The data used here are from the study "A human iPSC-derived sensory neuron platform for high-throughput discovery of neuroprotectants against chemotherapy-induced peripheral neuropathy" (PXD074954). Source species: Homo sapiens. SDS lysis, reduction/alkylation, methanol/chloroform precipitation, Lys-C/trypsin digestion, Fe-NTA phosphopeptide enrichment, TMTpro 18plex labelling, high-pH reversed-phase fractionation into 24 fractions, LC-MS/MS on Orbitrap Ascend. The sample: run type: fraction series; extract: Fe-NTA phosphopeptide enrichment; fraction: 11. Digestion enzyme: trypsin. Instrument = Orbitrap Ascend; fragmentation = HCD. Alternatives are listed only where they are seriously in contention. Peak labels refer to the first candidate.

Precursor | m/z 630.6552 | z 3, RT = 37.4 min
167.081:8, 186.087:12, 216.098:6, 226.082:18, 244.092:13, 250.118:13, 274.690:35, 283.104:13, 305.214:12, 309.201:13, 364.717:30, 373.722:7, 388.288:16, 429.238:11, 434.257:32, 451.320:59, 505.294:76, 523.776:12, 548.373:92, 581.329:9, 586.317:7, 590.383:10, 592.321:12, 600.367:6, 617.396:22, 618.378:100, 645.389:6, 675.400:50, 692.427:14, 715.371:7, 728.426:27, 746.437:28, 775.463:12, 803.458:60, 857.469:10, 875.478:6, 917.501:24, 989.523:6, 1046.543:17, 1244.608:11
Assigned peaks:
m/z 451.320: y1 +K[TMTpro]
m/z 548.373: y2 +P
m/z 274.690: y2++
m/z 715.371: y3 +S[Phospho]
m/z 434.257: b1 +[TMTpro]-E
m/z 505.294: b2 +A
m/z 618.378: b3 +L
m/z 675.400: b4 +G
m/z 803.458: b5 +Q
m/z 917.501: b6 +N
m/z 1046.543: b7 +E
m/z 617.396: y3-H3PO4
m/z 309.201: y3-H3PO4++
m/z 746.437: y4-H3PO4
m/z 373.722: y4-H3PO4++
m/z 875.478: y5-H3PO4
m/z 989.523: y6-H3PO4
m/z 600.367: b3-H2O
m/z 1244.608: b9-H3PO4
m/z 590.383: a3
m/z 775.463: a5
m/z 186.087: internal GQ
m/z 216.098: internal NE-CO
m/z 226.082: internal NE-H2O
m/z 244.092: internal NE
m/z 305.214: intact tag
First choice: [TMTpro]-EALGQNEES[Phospho]PK[TMTpro]
How sure: confident, 99%
Modifications: a TMTpro tag on the N-terminus, phosphorylation on S9 and a TMTpro tag on K11
Molecular formula: C65[13C]14H131N16[15N]4O30P
Calculated mass: 1888.9429 Da
Cleavages seen: 10 of 10
From protein: tRNA endonuclease ANKZF1 (ANKZF1, Q9H8Y5)
Location: 390-400
Species: Homo sapiens
Measured neutral mass: 1888.944 Da
Order not shown by the fragments: none